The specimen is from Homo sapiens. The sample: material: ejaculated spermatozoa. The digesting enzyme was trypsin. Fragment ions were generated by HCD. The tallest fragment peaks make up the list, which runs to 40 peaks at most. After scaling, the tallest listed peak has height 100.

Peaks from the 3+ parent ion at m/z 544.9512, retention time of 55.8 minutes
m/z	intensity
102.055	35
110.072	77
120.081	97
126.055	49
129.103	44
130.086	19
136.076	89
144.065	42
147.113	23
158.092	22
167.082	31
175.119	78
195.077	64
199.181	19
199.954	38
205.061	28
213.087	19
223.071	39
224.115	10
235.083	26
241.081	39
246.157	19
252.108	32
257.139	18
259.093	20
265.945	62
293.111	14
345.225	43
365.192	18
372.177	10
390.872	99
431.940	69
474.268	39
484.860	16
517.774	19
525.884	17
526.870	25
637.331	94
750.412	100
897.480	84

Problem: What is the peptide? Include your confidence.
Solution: (ac)-ESLLNHFLYEVAR, 99%

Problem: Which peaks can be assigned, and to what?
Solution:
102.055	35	immonium E
110.072	77	immonium H
120.081	97	immonium F
126.055	49	?
129.103	44	?
130.086	19	?
136.076	89	immonium Y
144.065	42	a1
147.113	23	?
158.092	22	y1-NH3
167.082	31	?
175.119	78	y1
195.077	64	?
199.181	19	?
199.954	38	?
205.061	28	?
213.087	19	?
223.071	39	?
224.115	10	int NH-CO
235.083	26	?
241.081	39	b2-H2O
246.157	19	y2
252.108	32	int NH
257.139	18	?
259.093	20	b2
265.945	62	?
293.111	14	int YE
345.225	43	y3
365.192	18	int LNH
372.177	10	b3
390.872	99	?
431.940	69	?
474.268	39	y4
484.860	16	?
517.774	19	y8++
525.884	17	?
526.870	25	?
637.331	94	y5
750.412	100	y6
897.480	84	y7

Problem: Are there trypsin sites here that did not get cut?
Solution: None present.

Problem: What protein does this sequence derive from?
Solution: Afamin (AFM, P43652), residues 156 to 168.

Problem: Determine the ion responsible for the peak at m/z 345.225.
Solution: m/z 345.225 corresponds to y3, i.e. the last 3 residues (VAR), charge 1+.